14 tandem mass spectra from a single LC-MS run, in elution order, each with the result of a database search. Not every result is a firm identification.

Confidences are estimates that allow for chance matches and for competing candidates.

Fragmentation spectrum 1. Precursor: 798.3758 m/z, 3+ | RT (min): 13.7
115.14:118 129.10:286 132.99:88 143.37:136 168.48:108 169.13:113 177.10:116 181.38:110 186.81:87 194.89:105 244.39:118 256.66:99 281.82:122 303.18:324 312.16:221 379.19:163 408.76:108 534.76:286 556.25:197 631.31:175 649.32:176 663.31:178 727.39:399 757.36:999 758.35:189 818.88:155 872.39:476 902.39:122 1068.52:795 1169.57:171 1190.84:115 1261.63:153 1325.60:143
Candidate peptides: {"GFKDSM(+15.99)GEKDITPVDPQNDQR": 0.90}
Peaks accounted for: 757.36 = y6 | 1068.52 = y9 | 872.39 = y7 | 303.18 = y2 | 534.76 = y9++ | 312.16 = PVD internal | 556.25 = b10++ | 663.31 = b12++ | 1169.57 = y10 | 379.19 = y6++ | 818.88 = b15++ | 1325.60 = b12 | 177.10 = a2

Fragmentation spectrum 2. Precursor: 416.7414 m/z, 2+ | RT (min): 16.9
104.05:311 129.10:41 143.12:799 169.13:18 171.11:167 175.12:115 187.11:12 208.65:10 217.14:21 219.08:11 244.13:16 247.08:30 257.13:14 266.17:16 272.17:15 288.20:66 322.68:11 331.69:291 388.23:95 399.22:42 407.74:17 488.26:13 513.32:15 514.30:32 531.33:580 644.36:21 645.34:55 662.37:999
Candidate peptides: {"GLMDKLR": 0.80, "none of these": 0.20}
Peaks accounted for: 662.37 = y5 | 143.12 = a2 | 531.33 = y4 | 104.05 = imm M | 331.69 = y5++ | 171.11 = b2 | 175.12 = y1 | 388.23 = y6++ | 288.20 = y2 | 645.34 = y5-NH3 | 514.30 = y4-NH3 | 247.08 = MD internal | 644.36 = y5-H2O | 407.74 = parent-H2O++ | 266.17 = y4++ | 244.13 = DK internal | 513.32 = y4-H2O | 488.26 = LMDK internal | 322.68 = y5-H2O++ | 219.08 = MD-CO internal

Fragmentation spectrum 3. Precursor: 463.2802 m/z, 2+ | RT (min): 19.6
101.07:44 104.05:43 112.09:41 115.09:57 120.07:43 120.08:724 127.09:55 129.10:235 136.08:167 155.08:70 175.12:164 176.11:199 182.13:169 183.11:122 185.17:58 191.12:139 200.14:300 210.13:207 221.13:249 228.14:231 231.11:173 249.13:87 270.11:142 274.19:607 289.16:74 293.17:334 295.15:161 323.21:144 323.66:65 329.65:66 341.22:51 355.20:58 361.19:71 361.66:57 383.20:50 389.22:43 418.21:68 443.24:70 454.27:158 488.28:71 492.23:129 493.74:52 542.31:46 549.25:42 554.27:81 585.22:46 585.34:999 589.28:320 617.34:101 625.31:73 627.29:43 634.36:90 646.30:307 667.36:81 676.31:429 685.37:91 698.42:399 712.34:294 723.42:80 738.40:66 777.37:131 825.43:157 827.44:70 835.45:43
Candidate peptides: {"QVIPVDVR": 0.99}
Peaks accounted for: 585.34 = y5 | 274.19 = y2 | 698.42 = y6 | 293.17 = y5++ | 200.14 = a2 | 228.14 = b2 | 210.13 = b2-H2O | 175.12 = y1 | 454.27 = parent-H2O++ | 323.21 = b3-H2O | 634.36 = b6-H2O | 488.28 = y4 | 341.22 = b3 | 101.07 = a1 | 389.22 = y3 | 112.09 = imm R-NH3

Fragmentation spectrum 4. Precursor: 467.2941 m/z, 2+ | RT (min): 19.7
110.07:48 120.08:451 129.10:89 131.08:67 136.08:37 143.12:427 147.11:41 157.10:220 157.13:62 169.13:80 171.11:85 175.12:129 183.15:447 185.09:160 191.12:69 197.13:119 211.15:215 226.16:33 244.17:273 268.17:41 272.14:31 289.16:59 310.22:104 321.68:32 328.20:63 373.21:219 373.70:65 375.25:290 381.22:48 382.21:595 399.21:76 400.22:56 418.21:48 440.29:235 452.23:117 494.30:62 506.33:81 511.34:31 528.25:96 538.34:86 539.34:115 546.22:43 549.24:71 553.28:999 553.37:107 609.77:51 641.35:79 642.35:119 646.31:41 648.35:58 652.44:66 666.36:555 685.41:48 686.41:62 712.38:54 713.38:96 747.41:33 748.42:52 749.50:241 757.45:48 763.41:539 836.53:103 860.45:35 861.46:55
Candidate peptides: {"PSPVIPVPK": 0.99}
Peaks accounted for: 375.25 = y7++ | 244.17 = y2 | 749.50 = y7 | 440.29 = y4 | 157.10 = a2 | 185.09 = b2 | 553.37 = y5 | 310.22 = PVI internal | 836.53 = y8 | 129.10 = y1-H2O | 652.44 = y6 | 494.30 = b5 | 381.22 = b4 | 147.11 = y1 | 226.16 = y2-H2O
Further peaks fit a co-eluting peptide: GLPLTYNR [z=2] - 171.11 = b2 | 175.12 = y1 | 268.17 = b3 | 289.16 = y2 | 452.23 = y3 | 553.28 = y4 | 666.36 = y5 | 763.41 = y6

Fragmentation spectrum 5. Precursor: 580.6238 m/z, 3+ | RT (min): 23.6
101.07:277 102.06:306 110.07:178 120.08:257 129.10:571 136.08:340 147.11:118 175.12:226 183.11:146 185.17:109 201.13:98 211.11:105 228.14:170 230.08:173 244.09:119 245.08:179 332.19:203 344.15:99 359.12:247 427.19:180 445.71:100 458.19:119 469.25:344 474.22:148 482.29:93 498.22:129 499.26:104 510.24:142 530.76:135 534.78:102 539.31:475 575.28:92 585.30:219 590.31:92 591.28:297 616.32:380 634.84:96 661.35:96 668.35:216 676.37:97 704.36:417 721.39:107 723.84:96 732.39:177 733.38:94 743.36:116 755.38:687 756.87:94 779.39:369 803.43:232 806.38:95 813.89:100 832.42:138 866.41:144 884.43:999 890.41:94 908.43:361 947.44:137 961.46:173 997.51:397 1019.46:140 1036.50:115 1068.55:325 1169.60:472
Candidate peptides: {"INDEVTAIESEGGLHR": 0.90}
Peaks accounted for: 884.43 = y8 | 755.38 = y7 | 539.31 = y5 | 1169.60 = y11 | 997.51 = y9 | 1068.55 = y10 | 102.06 = imm E | 359.12 = NDE internal | 175.12 = y1 | 585.30 = y11++ | 668.35 = y6 | 110.07 = imm H | 228.14 = b2 | 866.41 = y8-H2O | 244.09 = EGG internal | 743.36 = b7 | 211.11 = b2-NH3 | 499.26 = y9++ | 534.78 = y10++ | 813.89 = y15++ | 344.15 = DEV internal | 634.84 = y12++ | 756.87 = y14++ | 482.29 = y4
Further peaks fit a co-eluting peptide: KFEEGLQEYFHNAK [z=3] - 147.11 = y1 | 332.19 = y3 | 469.25 = y4 | 591.28 = b5 | 616.32 = y5 | 704.36 = b6 | 779.39 = y6 | 832.42 = b7 | 908.43 = y7 | 961.46 = b8

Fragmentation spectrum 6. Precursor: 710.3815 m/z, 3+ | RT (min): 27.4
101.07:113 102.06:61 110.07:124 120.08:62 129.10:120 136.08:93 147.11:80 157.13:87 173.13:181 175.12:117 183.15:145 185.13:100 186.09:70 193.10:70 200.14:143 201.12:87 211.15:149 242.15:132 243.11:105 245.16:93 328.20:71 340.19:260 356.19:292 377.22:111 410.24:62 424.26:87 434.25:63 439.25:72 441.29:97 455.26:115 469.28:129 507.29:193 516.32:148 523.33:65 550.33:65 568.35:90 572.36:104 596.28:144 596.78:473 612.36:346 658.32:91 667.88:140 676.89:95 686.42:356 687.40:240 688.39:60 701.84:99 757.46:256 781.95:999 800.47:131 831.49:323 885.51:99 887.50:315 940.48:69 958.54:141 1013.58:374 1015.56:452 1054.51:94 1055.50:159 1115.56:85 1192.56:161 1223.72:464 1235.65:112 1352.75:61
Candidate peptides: {"SLTGIKAVDDDEQAGIEIVR": 0.90}
Peaks accounted for: 686.42 = y6 | 757.46 = y7 | 173.13 = a2 | 516.32 = y4 | 175.12 = y1 | 101.07 = imm Q | 885.51 = b9 | 201.12 = b2 | 1115.56 = b11 | 102.06 = imm E
Further peaks fit a co-eluting peptide: LGGQIVPLEPLPELEKNKR [z=3] - 356.19 = b4 | 469.28 = b5 | 568.35 = b6 | 1013.58 = y8 | 1223.72 = y10

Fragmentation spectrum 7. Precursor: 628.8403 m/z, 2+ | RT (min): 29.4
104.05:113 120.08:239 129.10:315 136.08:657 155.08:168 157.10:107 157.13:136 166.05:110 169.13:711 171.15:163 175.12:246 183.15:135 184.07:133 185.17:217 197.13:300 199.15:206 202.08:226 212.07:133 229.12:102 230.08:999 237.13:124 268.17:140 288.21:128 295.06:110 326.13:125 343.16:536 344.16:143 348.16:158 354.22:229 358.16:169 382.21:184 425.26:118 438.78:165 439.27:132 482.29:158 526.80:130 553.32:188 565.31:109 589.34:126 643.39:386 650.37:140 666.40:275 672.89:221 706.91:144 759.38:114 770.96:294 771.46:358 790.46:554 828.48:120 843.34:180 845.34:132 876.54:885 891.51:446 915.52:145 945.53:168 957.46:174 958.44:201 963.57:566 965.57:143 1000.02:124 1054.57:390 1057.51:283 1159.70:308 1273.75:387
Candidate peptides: {"TTYTFGNALLR": 0.95}
Peaks accounted for: 136.08 = imm Y | 790.46 = y7 | 891.51 = y8 | 1054.57 = y9 | 643.39 = y6 | 175.12 = y1 | 120.08 = imm F | 348.16 = b3-H2O | 288.21 = y2

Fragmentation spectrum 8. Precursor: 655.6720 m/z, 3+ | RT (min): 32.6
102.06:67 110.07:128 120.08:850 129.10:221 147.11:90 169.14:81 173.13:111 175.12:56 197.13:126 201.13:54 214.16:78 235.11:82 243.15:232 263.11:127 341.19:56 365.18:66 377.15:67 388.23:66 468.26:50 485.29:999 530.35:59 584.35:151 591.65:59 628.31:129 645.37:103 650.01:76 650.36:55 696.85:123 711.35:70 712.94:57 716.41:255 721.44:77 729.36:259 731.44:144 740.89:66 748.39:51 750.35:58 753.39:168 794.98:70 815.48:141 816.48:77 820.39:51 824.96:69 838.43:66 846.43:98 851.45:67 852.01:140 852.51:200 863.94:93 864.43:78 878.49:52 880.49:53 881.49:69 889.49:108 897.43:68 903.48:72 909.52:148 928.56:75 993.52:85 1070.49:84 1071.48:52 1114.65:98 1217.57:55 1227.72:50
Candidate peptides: {"QLENPDKFDFFVPAAAR": 0.90}
Peaks accounted for: 485.29 = y5 | 120.08 = imm F | 243.15 = y5++ | 584.35 = y6 | 993.52 = y9 | 1070.49 = b9-NH3 | 214.16 = a2 | 102.06 = imm E | 388.23 = y4 | 740.89 = y13++ | 750.35 = PDKFDF internal | 175.12 = y1 | 341.19 = PDK internal | 1217.57 = b10-NH3 | 878.49 = y8 | 468.26 = y5-NH3
Further peaks fit a co-eluting peptide: IREDNTIENGLHLWIVADNIRK [z=4] - 147.11 = y1 | 530.35 = y4 | 628.31 = b5 | 645.37 = y5 | 716.41 = y6 | 729.36 = b6 | 815.48 = y7 | 928.56 = y8 | 1114.65 = y9

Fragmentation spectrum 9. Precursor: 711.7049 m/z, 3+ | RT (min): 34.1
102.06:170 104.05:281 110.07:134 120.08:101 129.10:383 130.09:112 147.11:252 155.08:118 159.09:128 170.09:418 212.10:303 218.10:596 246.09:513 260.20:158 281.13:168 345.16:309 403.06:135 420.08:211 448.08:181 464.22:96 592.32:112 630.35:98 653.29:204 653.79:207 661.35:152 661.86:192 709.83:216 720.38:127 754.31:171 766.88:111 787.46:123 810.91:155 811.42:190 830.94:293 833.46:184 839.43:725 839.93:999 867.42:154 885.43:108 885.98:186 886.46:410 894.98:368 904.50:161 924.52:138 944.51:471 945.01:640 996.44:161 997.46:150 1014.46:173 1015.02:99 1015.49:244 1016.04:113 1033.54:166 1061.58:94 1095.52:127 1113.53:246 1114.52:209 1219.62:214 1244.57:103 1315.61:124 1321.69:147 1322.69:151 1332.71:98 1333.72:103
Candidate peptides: {"NMVQAEKLWEALQKEGMK": 0.99}
Peaks accounted for: 945.01 = y16++ M+1 | 218.10 = a2 | 246.09 = b2 | 944.51 = y16++ | 886.46 = y15-NH3++ | 129.10 = y1-H2O | 894.98 = y15++ | 345.16 = b3 | 104.05 = imm M | 147.11 = y1 | 1219.62 = y10 | 885.98 = y15-H2O++ | 833.46 = y7 | 102.06 = imm E | 1033.54 = y9 | 904.50 = y8 | 159.09 = imm W | 720.38 = y6 | 592.32 = y5 | 130.09 = y1-NH3 | 1333.72 = y11 M+1 | 1332.71 = y11 | 464.22 = y4

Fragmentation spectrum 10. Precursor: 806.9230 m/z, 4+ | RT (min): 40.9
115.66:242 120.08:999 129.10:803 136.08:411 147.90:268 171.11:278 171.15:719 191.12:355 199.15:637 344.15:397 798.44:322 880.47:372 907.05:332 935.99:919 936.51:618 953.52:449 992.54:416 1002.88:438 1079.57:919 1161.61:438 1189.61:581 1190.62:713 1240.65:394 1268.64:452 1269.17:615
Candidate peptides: {"VVIDDFGTGYSSLSYIQRFPFDSLKVDR": 0.60, "none of these": 0.40}
Peaks accounted for: 120.08 = imm F | 935.99 = y15++ | 1079.57 = y18++ | 171.15 = a2 | 199.15 = b2 | 1189.61 = y20++ | 1268.64 = y22++ | 992.54 = y16++ | 136.08 = imm Y | 344.15 = IDD internal

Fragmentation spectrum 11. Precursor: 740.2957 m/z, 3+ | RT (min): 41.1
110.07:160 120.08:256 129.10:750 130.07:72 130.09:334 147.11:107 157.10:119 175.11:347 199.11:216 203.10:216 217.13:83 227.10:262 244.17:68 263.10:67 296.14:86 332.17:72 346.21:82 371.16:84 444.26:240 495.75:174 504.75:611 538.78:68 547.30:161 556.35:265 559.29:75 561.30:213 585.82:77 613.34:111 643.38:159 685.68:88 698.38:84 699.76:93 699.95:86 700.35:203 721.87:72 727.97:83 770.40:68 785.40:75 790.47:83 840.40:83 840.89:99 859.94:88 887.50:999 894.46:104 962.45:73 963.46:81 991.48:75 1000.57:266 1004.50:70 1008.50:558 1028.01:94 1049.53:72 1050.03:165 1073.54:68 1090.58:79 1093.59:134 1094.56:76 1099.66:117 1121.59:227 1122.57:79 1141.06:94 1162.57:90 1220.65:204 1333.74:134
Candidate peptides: none found

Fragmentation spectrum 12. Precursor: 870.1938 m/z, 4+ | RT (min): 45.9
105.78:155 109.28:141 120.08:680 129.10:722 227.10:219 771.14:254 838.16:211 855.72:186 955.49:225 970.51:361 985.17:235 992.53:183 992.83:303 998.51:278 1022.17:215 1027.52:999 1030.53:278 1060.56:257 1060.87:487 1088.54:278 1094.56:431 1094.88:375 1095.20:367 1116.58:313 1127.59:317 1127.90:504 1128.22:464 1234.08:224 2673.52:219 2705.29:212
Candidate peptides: not identified

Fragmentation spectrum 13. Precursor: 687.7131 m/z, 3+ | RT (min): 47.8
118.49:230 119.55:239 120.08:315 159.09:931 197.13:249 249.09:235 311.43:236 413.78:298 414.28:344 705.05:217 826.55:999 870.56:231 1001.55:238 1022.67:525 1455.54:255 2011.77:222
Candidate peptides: {"M(+15.99)TLADGTFWPVPVVLAVTK": 0.60, "none of these": 0.40}
Peaks accounted for: 826.55 = y8 | 159.09 = imm W | 1022.67 = y10 | 120.08 = imm F | 413.78 = y8++ | 249.09 = b2

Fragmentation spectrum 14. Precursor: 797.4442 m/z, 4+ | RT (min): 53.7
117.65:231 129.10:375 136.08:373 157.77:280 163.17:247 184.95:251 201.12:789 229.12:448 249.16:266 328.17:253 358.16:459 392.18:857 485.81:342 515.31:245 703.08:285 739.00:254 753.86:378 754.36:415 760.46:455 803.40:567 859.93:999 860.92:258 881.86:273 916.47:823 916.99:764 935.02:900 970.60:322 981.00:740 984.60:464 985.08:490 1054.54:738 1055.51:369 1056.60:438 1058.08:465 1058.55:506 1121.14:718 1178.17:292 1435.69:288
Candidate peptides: {"DLEAFASVLEGSPDLLKVFANPIISADVKK": 0.60, "none of these": 0.40}
Peaks accounted for: 201.12 = a2 | 1121.14 = y21++ | 984.60 = y18++ | 358.16 = b3 | 760.46 = y7 | 229.12 = b2 | 1056.60 = y20++ | 129.10 = y1-H2O | 485.81 = y9++ | 970.60 = y9

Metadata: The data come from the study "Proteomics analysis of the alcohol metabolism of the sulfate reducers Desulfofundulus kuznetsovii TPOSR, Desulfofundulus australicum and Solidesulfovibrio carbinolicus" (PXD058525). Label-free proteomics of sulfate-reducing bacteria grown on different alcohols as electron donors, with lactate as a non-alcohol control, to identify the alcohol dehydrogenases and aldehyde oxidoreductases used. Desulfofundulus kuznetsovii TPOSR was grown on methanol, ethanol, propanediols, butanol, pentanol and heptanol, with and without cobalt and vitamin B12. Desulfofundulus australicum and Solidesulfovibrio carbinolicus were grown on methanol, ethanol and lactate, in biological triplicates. Enzyme: trypsin. Spectra from Orbitrap Exploris 480, fragmentation method HCD.